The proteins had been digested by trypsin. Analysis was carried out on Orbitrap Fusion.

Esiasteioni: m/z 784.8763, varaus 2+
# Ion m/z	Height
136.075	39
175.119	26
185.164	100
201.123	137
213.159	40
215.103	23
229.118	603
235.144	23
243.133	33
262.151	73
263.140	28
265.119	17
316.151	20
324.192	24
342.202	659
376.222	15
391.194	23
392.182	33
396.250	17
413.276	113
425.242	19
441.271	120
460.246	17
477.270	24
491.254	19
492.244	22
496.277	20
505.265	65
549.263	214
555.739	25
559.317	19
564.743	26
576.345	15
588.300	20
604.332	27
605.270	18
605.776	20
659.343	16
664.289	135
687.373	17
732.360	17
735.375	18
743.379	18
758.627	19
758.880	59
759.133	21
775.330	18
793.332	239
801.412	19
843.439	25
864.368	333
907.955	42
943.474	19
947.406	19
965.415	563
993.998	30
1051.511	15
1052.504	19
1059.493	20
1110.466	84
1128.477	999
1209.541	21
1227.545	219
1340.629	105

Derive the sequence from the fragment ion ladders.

The precursor at m/z 784.8763, charge 2+, has a neutral mass of 1567.738 Da.

Reading from the C-terminal end, the y series starts at water plus a proton (19.018):
y1 175.119: +156.101 = R
y2 262.151: +87.032 = S
y3 391.194: +129.043 = E
y4 492.244: +101.050 = T
y5 549.263: +57.019 = G
y6 664.289: +115.026 = D
y7 793.332: +129.043 = E
y8 864.368: +71.036 = A
y9 965.415: +101.047 = T
y10 1128.477: +163.062 = Y
y11 1227.545: +99.068 = V
y12 1340.629: +113.084 = L/I
From the last y ion up to MH+: 228.12 = a gap (could be D + L/I, or E + V, in either order)

b-ion series, N-terminus onward, starting at 1.007 (a proton):
b2 229.118: +228.111 = a gap (could be D + L/I, or E + V, or M + P, in either order)
b3 342.202: +113.084 = L/I
b4 441.271: +99.069 = V
b5 604.332: +163.061 = Y

From these steps alone: {228.111}LVYTAEDGTESR. Leu and Ile weigh the same, so both are written L.

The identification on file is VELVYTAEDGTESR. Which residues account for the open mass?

Gap 228.111 -> VE (228.111)
The peptide's calculated mass is 1567.737 Da.

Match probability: 99%
Annotation: imm Y = 136.08 | y1 = 175.12 | int LV-CO = 185.16 | a2 = 201.12 | int LV = 213.16 | b2 = 229.12 | int VY-CO = 235.14 | int EL = 243.13 | y2 = 262.15 | int VY = 263.14 | int YT = 265.12 | b3-H2O = 324.19 | b3 = 342.20 | int LVY = 376.22 | y3 = 391.19 | a4 = 413.28 | b4 = 441.27 | int LVYT = 477.27 | y4 = 492.24 | int ELVY = 505.27 | y5 = 549.26 | y10-H2O(2+) = 555.74 | y10(2+) = 564.74 | b5 = 604.33 | y11-H2O(2+) = 605.27 | y11-H2O(2+)+i = 605.78 | y6 = 664.29 | b6-H2O = 687.37 | y7 = 793.33 | y8 = 864.37 | y9-H2O = 947.41 | y9 = 965.42 | b10-H2O = 1059.49 | y10-H2O = 1110.47 | y10 = 1128.48 | y11-H2O = 1209.54 | y11 = 1227.55 | y12 = 1340.63